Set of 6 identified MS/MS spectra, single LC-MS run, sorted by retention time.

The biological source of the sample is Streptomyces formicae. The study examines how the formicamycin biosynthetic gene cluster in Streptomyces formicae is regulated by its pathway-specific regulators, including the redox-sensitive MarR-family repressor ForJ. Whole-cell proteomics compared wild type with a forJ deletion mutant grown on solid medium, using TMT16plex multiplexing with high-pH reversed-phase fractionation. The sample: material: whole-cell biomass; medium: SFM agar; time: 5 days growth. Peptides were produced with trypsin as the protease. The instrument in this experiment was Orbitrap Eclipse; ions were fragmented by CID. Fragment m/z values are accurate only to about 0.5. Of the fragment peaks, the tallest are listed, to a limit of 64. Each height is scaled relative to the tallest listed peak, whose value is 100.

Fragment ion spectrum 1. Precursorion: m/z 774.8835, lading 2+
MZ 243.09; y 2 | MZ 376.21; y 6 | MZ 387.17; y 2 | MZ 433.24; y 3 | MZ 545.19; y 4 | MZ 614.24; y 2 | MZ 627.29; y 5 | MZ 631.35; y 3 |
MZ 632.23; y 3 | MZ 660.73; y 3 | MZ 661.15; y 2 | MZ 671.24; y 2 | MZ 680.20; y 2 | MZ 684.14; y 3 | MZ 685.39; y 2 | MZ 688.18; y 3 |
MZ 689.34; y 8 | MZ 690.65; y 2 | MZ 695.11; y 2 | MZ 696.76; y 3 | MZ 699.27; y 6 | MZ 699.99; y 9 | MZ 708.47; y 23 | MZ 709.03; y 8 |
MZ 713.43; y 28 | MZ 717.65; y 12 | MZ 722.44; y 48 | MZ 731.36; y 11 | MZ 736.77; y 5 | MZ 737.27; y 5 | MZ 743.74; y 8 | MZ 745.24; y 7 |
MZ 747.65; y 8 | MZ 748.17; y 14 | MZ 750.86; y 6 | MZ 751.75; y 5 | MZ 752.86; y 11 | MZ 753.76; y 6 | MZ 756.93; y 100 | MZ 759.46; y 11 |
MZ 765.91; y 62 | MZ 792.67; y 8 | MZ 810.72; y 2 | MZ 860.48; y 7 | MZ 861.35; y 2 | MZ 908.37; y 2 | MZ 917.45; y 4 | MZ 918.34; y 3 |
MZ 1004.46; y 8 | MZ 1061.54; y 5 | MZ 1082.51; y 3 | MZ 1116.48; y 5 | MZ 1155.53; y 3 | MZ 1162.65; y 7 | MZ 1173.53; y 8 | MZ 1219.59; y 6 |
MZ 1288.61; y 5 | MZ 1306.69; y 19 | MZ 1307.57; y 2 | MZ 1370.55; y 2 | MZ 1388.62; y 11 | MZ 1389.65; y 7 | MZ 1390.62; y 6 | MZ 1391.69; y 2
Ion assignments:
mz,ion
243.09,y(2) +HS
387.17,y(4) +GS
545.19,y(6) +GT
632.23,y(7) +S
689.34,y(8) +G
1116.48,y(13)
1173.53,y(14) +G
376.21,b(1) +(+304.21)-A
433.24,b(2) +G
631.35,b(4) +PT
759.46,b(6) +GA
860.48,b(7) +T
917.45,b(8) +G
1004.46,b(9) +S
1061.54,b(10) +G
1162.65,b(11) +T
1219.59,b(12) +G
1306.69,b(13) +S
722.44,b(14)^2+ +H
614.24,y(7)-H2O
671.24,y(8)-H2O
1155.53,y(14)-H2O
1288.61,b(13)-H2O
713.43,b(14)-H2O^2+
731.36,a(6)
765.91,precursor-H2O^2+
1307.57,b(13) iso1
Sequences that fit:
#1 (+304.21)-AGPTGATGSGTGSHS (very strong, 99%)
Intensity explained: 47% | Organism: Streptomyces formicae

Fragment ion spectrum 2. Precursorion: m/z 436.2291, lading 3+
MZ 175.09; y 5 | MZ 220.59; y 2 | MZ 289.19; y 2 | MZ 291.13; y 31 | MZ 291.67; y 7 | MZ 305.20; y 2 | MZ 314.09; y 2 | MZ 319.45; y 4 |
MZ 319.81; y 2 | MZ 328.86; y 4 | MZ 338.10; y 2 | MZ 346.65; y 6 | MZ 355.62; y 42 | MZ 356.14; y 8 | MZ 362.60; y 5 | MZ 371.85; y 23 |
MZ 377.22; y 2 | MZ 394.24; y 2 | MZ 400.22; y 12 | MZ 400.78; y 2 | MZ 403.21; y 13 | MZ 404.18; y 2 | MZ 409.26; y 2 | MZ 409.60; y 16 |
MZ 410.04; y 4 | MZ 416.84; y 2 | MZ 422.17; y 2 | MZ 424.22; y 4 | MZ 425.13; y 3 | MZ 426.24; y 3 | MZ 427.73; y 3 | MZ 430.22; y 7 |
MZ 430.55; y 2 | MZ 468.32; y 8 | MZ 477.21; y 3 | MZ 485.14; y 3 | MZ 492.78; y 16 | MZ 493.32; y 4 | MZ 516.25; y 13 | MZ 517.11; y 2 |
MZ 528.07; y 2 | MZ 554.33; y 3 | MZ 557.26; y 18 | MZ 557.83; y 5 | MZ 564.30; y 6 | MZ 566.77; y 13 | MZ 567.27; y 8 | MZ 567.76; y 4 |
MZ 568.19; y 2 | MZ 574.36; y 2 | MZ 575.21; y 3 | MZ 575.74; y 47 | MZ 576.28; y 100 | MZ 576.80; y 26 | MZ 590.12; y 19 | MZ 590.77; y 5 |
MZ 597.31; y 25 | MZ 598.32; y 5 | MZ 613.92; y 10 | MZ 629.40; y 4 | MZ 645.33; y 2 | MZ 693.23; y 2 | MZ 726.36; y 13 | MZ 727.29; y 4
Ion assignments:
mz,ion
175.09,y(1) +R
291.13,y(4)^2+ +SYR
355.62,y(5)^2+ +E
468.32,b(1) +(+304.21)-Y
597.31,b(2) +E
726.36,b(3) +E
566.77,b(6)^2+ +SYR
598.32,b(2) iso1
727.29,b(3) iso1
Sequences that fit:
#1 (+304.21)-YEESYRR (strong, 95%)
Intensity explained: 24% | Organism: Streptomyces formicae

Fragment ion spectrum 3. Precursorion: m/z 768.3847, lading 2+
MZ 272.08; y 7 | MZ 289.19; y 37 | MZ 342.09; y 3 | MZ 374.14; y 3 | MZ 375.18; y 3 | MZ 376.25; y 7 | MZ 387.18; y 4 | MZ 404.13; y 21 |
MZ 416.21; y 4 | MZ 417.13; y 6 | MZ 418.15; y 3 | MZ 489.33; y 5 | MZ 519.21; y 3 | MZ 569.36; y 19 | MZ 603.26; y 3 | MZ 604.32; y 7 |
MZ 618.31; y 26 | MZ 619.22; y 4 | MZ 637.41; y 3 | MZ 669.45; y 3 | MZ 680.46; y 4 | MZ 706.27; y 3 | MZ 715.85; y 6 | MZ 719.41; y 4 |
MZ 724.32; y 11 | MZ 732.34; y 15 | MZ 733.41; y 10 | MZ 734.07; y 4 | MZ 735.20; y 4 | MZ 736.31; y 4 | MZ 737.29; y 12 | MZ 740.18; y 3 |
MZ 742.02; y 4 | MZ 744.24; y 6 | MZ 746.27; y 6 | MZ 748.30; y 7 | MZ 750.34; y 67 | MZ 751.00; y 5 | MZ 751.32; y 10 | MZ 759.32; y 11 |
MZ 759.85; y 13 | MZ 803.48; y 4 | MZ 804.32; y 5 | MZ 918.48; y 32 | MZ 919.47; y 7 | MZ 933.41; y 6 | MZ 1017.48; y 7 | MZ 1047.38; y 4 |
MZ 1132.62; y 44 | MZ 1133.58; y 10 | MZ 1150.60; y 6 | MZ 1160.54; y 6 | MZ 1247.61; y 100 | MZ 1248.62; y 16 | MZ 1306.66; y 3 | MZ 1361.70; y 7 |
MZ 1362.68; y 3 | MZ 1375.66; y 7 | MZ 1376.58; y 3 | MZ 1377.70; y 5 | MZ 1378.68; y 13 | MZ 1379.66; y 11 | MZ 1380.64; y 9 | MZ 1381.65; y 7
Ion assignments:
mz,ion
732.34,y(6)
1132.62,y(10)
404.13,b(1) +(+304.21)-V
804.32,b(5)
1361.70,b(10)
272.08,y(2)-H2O
387.18,y(3)-H2O
376.25,a(1)
759.32,precursor-H2O^2+
1133.58,y(10) iso1
1362.68,b(10) iso1
Sequences that fit:
#1 (+304.21)-VAEAEQQADDR (strong, 85%)
Intensity explained: 19% | Organism: Streptomyces formicae

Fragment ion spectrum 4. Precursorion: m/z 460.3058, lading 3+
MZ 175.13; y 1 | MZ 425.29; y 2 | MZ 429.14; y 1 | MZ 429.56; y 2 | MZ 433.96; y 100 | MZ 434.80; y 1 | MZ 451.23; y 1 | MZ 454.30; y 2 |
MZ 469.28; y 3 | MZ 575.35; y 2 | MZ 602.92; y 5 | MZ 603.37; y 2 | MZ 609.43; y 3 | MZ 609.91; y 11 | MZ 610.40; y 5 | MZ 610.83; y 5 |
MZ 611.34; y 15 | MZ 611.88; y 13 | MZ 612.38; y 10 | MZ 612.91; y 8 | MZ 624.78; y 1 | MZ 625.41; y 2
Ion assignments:
mz,ion
469.28,b(3)^2+ +(+304.21)-ISK(+304.21)
602.92,b(6)^2+ +PGL
Sequences that fit:
#1 (+304.21)-ISK(+304.21)PGLR (strong, 90%)
Intensity explained: 4% | Organism: Streptomyces formicae

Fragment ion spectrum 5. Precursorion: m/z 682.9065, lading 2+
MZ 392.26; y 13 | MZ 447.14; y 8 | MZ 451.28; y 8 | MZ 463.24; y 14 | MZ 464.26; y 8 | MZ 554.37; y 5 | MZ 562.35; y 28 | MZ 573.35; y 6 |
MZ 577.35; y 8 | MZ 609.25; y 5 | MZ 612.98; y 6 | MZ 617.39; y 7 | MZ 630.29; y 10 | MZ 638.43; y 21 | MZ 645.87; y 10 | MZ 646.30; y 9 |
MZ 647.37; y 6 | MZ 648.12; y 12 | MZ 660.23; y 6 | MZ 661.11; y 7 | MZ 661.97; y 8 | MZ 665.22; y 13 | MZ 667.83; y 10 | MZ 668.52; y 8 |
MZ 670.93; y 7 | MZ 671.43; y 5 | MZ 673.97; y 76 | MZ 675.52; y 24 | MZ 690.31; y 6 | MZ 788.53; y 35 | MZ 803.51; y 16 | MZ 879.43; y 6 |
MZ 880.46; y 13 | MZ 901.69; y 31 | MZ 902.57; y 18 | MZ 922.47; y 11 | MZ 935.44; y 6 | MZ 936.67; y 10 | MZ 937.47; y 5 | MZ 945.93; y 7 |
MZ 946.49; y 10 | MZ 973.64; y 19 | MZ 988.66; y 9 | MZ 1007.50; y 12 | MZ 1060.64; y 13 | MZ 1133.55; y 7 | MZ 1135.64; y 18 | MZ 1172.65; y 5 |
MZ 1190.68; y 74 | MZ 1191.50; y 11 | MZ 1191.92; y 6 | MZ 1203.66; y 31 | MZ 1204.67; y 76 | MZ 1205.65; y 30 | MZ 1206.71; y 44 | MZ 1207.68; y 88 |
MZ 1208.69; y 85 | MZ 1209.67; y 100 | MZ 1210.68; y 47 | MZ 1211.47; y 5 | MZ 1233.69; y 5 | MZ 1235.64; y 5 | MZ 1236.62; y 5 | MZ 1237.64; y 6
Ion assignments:
mz,ion
464.26,y(4)
577.35,y(5) +L
690.31,y(6) +L
803.51,y(7) +L
902.57,y(8) +V
973.64,y(9) +A
392.26,b(1) +(+304.21)-S
463.24,b(2) +A
562.35,b(3) +V
675.52,b(4) +L
788.53,b(5) +L
901.69,b(6) +L
988.66,b(7) +S
1190.68,b(9) +SD
447.14,y(4)-NH3
1172.65,b(9)-H2O
673.97,precursor-H2O^2+
1191.50,b(9) iso1
Sequences that fit:
#1 (+304.21)-SAVLLLSSDR (very strong, 99%)
Intensity explained: 33% | Organism: Streptomyces formicae

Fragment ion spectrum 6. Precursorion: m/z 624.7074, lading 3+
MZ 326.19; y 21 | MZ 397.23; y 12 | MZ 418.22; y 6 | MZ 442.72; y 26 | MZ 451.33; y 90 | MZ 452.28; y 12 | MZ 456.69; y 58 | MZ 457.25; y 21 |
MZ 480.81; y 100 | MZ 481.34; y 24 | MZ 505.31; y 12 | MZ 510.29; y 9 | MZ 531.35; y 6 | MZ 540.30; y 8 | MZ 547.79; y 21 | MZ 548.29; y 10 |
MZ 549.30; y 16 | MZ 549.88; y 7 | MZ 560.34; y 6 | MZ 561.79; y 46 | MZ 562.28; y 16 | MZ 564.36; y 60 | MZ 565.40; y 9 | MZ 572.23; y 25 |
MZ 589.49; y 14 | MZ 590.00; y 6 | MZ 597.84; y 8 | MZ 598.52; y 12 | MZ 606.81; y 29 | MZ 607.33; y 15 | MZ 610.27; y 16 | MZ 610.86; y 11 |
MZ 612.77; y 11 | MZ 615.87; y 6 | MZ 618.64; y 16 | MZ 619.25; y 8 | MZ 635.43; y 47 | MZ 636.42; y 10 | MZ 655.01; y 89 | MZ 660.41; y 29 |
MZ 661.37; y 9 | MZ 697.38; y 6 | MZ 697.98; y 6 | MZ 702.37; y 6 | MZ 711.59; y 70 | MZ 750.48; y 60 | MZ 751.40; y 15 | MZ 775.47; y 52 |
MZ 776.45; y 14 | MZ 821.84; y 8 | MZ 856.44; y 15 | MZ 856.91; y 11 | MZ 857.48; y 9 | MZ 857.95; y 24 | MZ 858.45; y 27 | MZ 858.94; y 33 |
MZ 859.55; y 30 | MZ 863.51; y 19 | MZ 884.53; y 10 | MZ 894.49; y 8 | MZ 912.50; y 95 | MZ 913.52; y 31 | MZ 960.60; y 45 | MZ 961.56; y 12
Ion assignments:
mz,ion
451.33,y(1) +K(+304.21)
564.36,y(2) +L
635.43,y(3) +A
750.48,y(4) +D
863.51,y(5) +L
960.60,y(6) +P
480.81,y(6)^2+
549.30,y(7)^2+ +H
606.81,y(8)^2+ +D
418.22,b(1) +(+304.21)-L
531.35,b(2) +I
660.41,b(3) +E
775.47,b(4) +D
912.50,b(5) +H
456.69,b(5)^2+
505.31,b(6)^2+ +P
561.79,b(7)^2+ +L
619.25,b(8)^2+ +D
655.01,b(9)^2+ +A
711.59,b(10)^2+ +L
540.30,y(7)-H2O^2+
597.84,y(8)-H2O^2+
894.49,b(5)-H2O
702.37,b(10)-H2O^2+
452.28,y(1) iso1
565.40,y(2) iso1
636.42,y(3) iso1
661.37,b(3) iso1
751.40,y(4) iso1
776.45,b(4) iso1
913.52,b(5) iso1
961.56,y(6) iso1
Sequences that fit:
#1 (+304.21)-LIEDHPLDALK(+304.21) (very strong, 99%)
Intensity explained: 69% | Organism: Streptomyces formicae